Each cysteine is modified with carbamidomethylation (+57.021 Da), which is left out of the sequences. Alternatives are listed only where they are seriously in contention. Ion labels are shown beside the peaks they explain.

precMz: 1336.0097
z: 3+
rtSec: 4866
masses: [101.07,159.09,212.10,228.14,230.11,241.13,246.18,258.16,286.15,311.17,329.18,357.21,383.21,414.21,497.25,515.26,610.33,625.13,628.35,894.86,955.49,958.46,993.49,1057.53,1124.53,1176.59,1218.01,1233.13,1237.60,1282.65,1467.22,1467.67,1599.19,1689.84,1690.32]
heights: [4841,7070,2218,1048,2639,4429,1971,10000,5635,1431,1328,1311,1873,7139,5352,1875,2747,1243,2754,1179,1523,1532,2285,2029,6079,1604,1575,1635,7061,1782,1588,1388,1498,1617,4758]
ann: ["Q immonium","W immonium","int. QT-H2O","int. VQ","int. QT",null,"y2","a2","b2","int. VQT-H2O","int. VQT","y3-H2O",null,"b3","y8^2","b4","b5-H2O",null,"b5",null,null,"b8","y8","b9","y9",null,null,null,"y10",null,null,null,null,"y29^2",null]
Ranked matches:
1) WVQTLSDQVQEEVLNTQVTQELTVLMEETMKEVK - 0.90
Modified residues: none; Theoretical neutral mass: 4004.9963 Da; Precursor error: +2.7 ppm; Share of listed intensity explained: 75%; Order taken from the database: W1-V2, S6-Q8, Q10-V24, E27-E32, V33-K34

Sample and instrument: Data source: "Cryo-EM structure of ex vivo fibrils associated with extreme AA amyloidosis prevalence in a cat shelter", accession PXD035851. Organism: Felis catus. Conditions of this sample: strain: domestic short hair; material: kidney; health: AA amyloidosis with renal failure; setting: animal shelter. Cleavage enzyme: trypsin. Fragment spectra were generated by HCD and measured on Q Exactive.